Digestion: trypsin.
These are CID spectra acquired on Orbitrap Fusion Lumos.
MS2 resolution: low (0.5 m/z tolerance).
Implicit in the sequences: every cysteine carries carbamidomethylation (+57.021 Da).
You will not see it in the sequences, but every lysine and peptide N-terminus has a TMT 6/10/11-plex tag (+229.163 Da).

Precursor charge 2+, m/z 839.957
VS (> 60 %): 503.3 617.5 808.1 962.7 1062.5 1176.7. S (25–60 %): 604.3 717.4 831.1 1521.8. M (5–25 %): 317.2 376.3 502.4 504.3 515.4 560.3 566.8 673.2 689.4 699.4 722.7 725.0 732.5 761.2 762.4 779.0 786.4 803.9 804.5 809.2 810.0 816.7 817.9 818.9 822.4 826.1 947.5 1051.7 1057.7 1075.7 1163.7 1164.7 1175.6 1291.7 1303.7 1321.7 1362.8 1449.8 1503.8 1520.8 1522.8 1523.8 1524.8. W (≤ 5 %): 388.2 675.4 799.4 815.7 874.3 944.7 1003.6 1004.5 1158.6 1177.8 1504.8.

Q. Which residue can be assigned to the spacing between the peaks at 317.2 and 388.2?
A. Gap of 71.0 observed, consistent with residue mass 71.0 for alanine (A).

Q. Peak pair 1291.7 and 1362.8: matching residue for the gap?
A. The match is alanine (A): gap 71.1, residue mass 71.0.

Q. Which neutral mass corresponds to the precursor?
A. 1677.899 Da, where the mass equals 2 times (m/z − 1.00728).

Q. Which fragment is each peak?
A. b1 (317.2) | y1 (376.3) | b2 (388.2) | a4 (617.5) | y4-H2O (699.4) | y4 (717.4) | y5-NH3 (799.4) | precursor-H2O 2+ (831.1) | b7-H2O (944.7) | b7 (962.7) | y8 (1163.7) | y9 (1291.7) | b10 (1303.7) | y10 (1362.8)

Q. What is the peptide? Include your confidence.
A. SAQEFAVDPEK
Assignment confidence: highly likely

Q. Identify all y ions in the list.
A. y1, y4, y8, y9 and y10.

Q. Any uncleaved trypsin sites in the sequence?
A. None.

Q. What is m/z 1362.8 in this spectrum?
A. The ion observed at m/z 1362.8 is y10. It represents the last 10 residues (AQEFAVDPEK), charge 1+.

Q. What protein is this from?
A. Glutamine and serine-rich protein 1 (QSER1, Q2KHR3), residues 1655 to 1665.